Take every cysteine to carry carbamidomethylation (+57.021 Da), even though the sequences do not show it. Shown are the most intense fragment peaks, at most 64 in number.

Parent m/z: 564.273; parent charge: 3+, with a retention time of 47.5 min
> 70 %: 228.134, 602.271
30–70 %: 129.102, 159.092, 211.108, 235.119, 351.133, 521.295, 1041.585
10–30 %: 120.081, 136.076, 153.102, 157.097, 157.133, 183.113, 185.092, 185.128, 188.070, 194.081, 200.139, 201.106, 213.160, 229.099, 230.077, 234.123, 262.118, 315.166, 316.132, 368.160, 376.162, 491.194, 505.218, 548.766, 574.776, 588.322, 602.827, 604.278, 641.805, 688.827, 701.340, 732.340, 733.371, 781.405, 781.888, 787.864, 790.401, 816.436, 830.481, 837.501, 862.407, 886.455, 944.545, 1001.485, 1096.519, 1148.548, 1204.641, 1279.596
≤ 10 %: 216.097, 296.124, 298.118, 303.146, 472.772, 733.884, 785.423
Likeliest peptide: VQSPMFDGKVPHWY
P(correct): 99%
Mods: none; Formula: C80H111N19O20S; Monoisotopic mass: 1689.7973 Da; Matched intensity: 52%; Species: Homo sapiens; Specificity: one end was not made by the enzyme
Assigned peaks:
| m/z | ion |
|---|---|
| 120.08 | immonium F |
| 136.08 | immonium Y |
| 157.10 | internal SP-CO |
| 159.09 | immonium W |
| 185.09 | internal SP |
| 200.14 | a_2 |
| 201.11 | internal PM-CO |
| 211.11 | b_2-NH3 |
| 216.10 | internal QS |
| 228.13 | b_2 |
| 229.10 | internal PM |
| 235.12 | internal PH |
| 315.17 | b_3 |
| 316.13 | internal SPM |
| 368.16 | y_2 |
| 491.19 | internal PMFD |
| 505.22 | y_3 |
| 574.78 | y_9^2 |
| 602.27 | y_4 |
| 688.83 | y_11^2 |
| 701.34 | y_5 |
| 732.34 | y_12^2 |
| 787.86 | y_13-NH3^2 |
| 886.46 | y_7 |
| 1001.49 | y_8 |
| 1148.55 | y_9 |
| 1279.60 | y_10 |

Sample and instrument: The sample derives from Homo sapiens. Sample details: strain: HEK 293T; extract: chymotrypsin digest. Protein digestion was performed with chymotrypsin. Spectra were recorded on Q Exactive using HCD fragmentation.